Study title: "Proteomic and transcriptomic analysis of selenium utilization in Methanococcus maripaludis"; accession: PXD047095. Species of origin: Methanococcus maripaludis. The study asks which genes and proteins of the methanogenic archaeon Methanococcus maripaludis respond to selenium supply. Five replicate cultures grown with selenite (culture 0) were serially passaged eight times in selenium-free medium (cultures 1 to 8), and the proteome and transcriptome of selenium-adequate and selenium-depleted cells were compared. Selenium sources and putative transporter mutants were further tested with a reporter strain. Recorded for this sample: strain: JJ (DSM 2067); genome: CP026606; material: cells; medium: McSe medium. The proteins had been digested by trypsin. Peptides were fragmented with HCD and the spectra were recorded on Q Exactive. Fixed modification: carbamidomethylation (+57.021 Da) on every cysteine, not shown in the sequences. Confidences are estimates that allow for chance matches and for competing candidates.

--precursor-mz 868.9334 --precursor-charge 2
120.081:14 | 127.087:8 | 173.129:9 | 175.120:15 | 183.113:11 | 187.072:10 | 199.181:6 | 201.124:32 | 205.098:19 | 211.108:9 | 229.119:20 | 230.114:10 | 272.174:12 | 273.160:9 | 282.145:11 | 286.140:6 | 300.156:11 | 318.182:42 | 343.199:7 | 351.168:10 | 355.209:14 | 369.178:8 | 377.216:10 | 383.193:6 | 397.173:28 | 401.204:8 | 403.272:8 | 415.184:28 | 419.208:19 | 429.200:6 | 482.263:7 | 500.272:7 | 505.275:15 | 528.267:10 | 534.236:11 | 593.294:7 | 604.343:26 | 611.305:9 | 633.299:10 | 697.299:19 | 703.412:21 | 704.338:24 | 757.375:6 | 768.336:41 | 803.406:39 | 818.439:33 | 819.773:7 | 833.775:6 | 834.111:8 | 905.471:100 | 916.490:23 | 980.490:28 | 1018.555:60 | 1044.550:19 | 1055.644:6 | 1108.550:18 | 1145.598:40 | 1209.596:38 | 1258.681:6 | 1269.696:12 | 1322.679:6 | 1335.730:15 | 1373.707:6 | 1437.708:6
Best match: EVADITQIVAYDM[+15.9949]PR (0.99)
Mods: oxidation on M13 | Monoisotopic mass: 1735.8451 Da | Error: +4.1 ppm | Matched intensity: 53% | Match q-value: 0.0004 | Source protein: Acetyl-CoA decarbonylase/synthase complex subunit alpha (cdhA, A0A2L1C7U5) | Residues: 208-222 | Organism: Methanococcus maripaludis | Observed mass: 1735.852 Da
Labelled peaks: y1 175.120 | y2 272.174 | y3 419.208 | y4 534.236 | y5 697.299 | y6 768.336 | y8 980.490 | y9 1108.550 | y10 1209.596 | y11 1322.679 | y12 1437.708 | b2 229.119 | b3 300.156 | b4 415.184 | b5 528.267 | b7 757.375 | y3-CH4SO 355.209 | y5-CH4SO 633.299 | y6-CH4SO 704.338 | y7-CH4SO 803.406 | y8-CH4SO 916.490 | y9-CH4SO 1044.550 | y10-CH4SO 1145.598 | y11-CH4SO 1258.681 | y12-CH4SO 1373.707 | b2-H2O 211.108 | b3-H2O 282.145 | b4-H2O 397.173 | b6-H2O 611.305 | a2 201.124 | a5 500.272 | int(VAD) 286.140 | int(ITQ) 343.199 | int(ADIT) 401.204